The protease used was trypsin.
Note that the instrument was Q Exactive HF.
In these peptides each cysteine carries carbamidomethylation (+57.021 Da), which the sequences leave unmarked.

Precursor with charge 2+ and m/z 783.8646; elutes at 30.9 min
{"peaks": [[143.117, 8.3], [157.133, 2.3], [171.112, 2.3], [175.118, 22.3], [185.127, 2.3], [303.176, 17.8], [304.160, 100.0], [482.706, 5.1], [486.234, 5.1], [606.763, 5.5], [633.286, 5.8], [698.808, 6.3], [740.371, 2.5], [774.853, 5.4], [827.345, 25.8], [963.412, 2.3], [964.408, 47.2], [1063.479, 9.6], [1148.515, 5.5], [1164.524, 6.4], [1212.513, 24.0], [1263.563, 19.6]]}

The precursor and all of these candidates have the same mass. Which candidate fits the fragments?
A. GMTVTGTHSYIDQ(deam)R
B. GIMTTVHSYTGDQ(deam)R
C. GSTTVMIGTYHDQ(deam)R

Best fit: B
Matching b and y ions: 3 for A, 12 for B and 3 for C.

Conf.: 98%
Ion assignments: 143.117 a2+, 171.112 b2+, 175.118 y1+, 304.160 y2+, 482.706 y8++, 486.234 b5-H2O+, 633.286 y11++, 698.808 y12++, 740.371 b7+, 774.853 prec-H2O++, 827.345 y7+, 964.408 y8+, 1063.479 y9+, 1164.524 y10+, 1263.563 b12+